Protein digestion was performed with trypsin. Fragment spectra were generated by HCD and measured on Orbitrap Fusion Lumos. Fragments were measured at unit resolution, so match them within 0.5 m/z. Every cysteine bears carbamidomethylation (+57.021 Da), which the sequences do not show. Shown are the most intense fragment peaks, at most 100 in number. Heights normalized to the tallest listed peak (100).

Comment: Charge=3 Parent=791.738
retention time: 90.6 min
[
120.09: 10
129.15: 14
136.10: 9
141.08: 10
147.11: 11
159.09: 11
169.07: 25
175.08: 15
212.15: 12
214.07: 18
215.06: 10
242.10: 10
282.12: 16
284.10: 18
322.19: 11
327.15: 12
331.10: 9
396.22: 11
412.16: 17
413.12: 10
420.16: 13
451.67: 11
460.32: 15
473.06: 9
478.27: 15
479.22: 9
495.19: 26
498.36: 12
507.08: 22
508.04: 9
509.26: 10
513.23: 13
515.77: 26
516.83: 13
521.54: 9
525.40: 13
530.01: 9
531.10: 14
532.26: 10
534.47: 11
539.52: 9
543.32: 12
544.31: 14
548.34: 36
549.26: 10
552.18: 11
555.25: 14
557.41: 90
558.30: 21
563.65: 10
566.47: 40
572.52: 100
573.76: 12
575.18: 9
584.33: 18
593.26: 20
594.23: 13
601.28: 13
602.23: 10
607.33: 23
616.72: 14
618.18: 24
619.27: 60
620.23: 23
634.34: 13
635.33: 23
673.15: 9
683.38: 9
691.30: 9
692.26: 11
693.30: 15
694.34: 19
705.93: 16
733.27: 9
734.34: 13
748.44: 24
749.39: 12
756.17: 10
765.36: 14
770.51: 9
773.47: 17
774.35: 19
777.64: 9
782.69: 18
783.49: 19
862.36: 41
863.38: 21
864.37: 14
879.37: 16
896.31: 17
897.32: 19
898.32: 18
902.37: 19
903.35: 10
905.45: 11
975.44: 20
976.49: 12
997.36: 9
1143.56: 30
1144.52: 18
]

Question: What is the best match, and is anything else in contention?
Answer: ASNM[+15.9949]KAPGEQTVPALNLQNAFR (99%)

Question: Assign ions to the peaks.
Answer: imm. F at 120.09 | b2-H2O at 141.08 | b2 at 159.09 | y1 at 175.08 | y2 at 322.19 | b4 at 420.16 | b9^2 at 451.67 | b5 at 548.34 | b5 13C at 549.26 | b11-H2O^2 at 557.41 | b11^2 at 566.47 | y10^2 at 572.52 | b6-H2O at 601.28 | b6 at 619.27 | b6 13C at 620.23 | y5 at 635.33 | y6 at 748.44 | y6 13C at 749.39 | b8 at 773.47 | y7 at 862.36 | y7 13C at 863.38 | b9 at 902.37 | b9 13C at 903.35 | y8 at 975.44 | y8 13C at 976.49 | y10 at 1143.56 | y10 13C at 1144.52

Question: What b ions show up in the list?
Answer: b2, b4, b5, b6, b8, b9 and b11.